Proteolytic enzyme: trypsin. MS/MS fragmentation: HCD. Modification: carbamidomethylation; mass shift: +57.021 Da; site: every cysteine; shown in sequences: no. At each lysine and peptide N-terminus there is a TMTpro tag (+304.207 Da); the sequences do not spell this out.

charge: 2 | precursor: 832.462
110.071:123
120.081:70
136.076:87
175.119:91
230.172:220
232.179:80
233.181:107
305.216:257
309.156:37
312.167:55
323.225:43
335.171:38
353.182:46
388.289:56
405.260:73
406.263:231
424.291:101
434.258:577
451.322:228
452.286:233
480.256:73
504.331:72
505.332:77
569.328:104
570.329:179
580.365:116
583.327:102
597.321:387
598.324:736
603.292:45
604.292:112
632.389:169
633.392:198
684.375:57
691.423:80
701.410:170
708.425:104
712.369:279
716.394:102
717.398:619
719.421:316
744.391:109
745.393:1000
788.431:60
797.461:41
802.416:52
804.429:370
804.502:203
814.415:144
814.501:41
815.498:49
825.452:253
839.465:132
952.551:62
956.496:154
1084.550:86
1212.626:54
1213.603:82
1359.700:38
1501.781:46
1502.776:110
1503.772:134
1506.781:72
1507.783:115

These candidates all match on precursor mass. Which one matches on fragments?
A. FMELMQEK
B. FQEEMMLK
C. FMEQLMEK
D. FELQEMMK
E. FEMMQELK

Selected: A, FMELMQEK. The b and y ion matches total 13 for A, 5 for B, 9 for C, 4 for D and 6 for E.

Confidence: 90%
Marked peaks: 120.08 is Imm-F, 305.22 is tag ion, 424.29 is a1, 451.32 is y1, 452.29 is b1, 580.37 is y2, 583.33 is b2, 684.38 is a3, 708.43 is y3, 712.37 is b3, 797.46 is a4, 825.45 is b4, 839.47 is y4, 952.55 is y5, 956.50 is b5, 1084.55 is b6, 1212.63 is y7, 1213.60 is b7